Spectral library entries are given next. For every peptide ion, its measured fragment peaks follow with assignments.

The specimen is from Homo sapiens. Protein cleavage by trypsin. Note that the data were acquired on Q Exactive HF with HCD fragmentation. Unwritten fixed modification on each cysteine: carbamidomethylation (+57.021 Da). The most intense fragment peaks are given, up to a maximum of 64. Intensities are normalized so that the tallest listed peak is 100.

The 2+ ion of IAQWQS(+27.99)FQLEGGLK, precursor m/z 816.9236
120.081	63	immonium F
129.102	50	y1-H2O+
130.065	10	?
130.087	24	y1-NH3+
136.076	36	?
138.055	33	?
147.113	45	y1+
157.134	46	a2+
159.092	50	immonium W
170.060	21	?
173.129	22	?
181.061	29	?
183.149	10	?
185.129	58	b2+
197.104	13	?
198.088	29	?
199.072	11	?
200.104	40	internal AQ
201.124	22	?
225.098	39	?
226.083	40	?
243.110	20	?
268.141	32	?
270.123	42	?
276.133	12	internal FQ
282.183	40	?
287.151	28	internal QW-CO
295.105	10	?
298.117	40	?
302.712	13	?
310.177	60	?
313.187	77	b3+
315.146	36	internal QW
317.217	11	y3+
360.098	34	?
374.241	90	y4+
405.174	13	?
429.253	11	?
472.114	11	?
485.274	11	y5-H2O+
495.201	11	?
496.242	56	?
503.281	47	y5+
539.191	13	?
557.206	12	?
609.327	50	?
616.364	62	y6+
720.356	14	?
727.395	11	y7-NH3+
737.384	28	?
744.429	20	y7+
848.411	22	?
866.425	42	?
891.491	38	y8+
988.507	19	y9-H2O+
1006.525	100	y9+
1013.499	66	?
1014.490	27	?
1117.552	58	y10-NH3+
1126.582	11	?
1134.582	80	y10+
1255.616	34	?
1320.665	82	y11+
1431.679	14	y12-NH3+
Reliability: good